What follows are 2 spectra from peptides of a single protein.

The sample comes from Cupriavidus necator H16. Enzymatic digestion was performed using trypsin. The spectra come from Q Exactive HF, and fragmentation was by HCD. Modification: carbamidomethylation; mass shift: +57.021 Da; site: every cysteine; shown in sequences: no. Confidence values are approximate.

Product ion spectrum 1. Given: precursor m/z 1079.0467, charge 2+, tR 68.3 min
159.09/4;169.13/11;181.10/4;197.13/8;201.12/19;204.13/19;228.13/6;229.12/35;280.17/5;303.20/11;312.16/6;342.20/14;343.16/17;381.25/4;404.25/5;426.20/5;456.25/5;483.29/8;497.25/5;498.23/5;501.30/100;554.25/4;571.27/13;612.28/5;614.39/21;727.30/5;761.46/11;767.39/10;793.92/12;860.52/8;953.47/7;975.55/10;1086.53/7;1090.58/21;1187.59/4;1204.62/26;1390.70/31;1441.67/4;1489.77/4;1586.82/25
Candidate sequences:
1) DLINDPVWNN(deam)DVFLPTVGK - very high
Interpreted peaks: Imm-W at 159.09, internal PV-CO at 169.13, internal PV at 197.13, a2 at 201.12, y2 at 204.13, internal IN at 228.13, b2 at 229.12, y3 at 303.20, internal DPV at 312.16, b3 at 342.20, internal IND at 343.16, y4 at 404.25, internal NDPV at 426.20, b4 at 456.25, y5-H2O at 483.29, internal PVWN at 497.25, internal DPVW at 498.23, y5 at 501.30, b5-NH3 at 554.25, b5 at 571.27, internal PVWNN(deam) at 612.28, y6 at 614.39, internal PVWNN(deam)D at 727.30, y7 at 761.46, b7 at 767.39, y14++ at 793.92, y8 at 860.52, b8 at 953.47, y9 at 975.55, y10 at 1090.58, y11-NH3 at 1187.59, y11 at 1204.62, y12 at 1390.70, y13 at 1489.77, y14 at 1586.82

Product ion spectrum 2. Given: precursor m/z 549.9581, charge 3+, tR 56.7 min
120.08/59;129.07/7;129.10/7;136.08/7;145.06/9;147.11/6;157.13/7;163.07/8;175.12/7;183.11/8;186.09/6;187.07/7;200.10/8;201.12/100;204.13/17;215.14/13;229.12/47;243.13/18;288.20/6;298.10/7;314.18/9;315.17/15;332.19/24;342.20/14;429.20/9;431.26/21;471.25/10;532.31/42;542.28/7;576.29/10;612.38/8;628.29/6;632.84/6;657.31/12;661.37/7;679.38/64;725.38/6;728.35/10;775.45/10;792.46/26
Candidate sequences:
1) DLLEAN(deam)AQIFTVQGK - very high
Interpreted peaks: Imm-F at 120.08, y1-H2O at 129.10, y1 at 147.11, internal QG at 186.09, internal AN(deam) at 187.07, internal AQ at 200.10, a2 at 201.12, y2 at 204.13, internal LE-CO at 215.14, b2 at 229.12, internal LE at 243.13, y3-H2O at 314.18, y3-NH3 at 315.17, y3 at 332.19, b3 at 342.20, internal LEAN(deam) at 429.20, y4 at 431.26, b4 at 471.25, y5 at 532.31, b5 at 542.28, b6 at 657.31, y6-H2O at 661.37, y6 at 679.38, b7 at 728.35, y7 at 792.46

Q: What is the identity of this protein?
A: Malate dehydrogenase (mdh, Q0K8F5).

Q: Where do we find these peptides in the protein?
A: DLLEANAQIFTVQGK (101-115), DLINDPVWNNDVFLPTVGK (208-226).

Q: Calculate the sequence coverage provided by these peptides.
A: 34 of 327 residues, which is 10%.